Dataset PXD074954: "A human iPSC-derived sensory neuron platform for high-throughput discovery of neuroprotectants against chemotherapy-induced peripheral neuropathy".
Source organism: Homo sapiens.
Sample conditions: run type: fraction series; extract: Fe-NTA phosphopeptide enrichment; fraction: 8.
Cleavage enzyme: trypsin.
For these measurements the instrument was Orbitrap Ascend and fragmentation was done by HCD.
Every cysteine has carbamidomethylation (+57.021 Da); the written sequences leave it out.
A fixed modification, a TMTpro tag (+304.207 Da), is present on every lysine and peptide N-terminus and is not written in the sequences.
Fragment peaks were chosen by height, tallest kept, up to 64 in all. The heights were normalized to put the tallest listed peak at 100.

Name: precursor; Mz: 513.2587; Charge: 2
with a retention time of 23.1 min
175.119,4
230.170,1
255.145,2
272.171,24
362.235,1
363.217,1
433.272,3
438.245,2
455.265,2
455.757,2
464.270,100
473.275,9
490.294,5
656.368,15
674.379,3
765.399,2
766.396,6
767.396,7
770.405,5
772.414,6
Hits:
#1 GAGPS[Phospho]PR (0.99)
PTMs: phosphorylation on S5 | Calculated monoisotopic mass: 1024.5028 Da | Error: +0.1 ppm | Explained intensity: 78% | Bond coverage: 5 of 6 | Organism: Homo sapiens
Fragment assignments:
175.119,4 (y1)
230.170,1 (?)
255.145,2 (y2-NH3)
272.171,24 (y2)
362.235,1 (b1)
363.217,1 (?)
433.272,3 (b2)
438.245,2 (y4-H3PO4)
455.265,2 (?)
455.757,2 (?)
464.270,100 (p-H3PO4^2)
473.275,9 (?)
490.294,5 (b3)
656.368,15 (b5-H3PO4)
674.379,3 (?)
765.399,2 (?)
766.396,6 (?)
767.396,7 (?)
770.405,5 (?)
772.414,6 (?)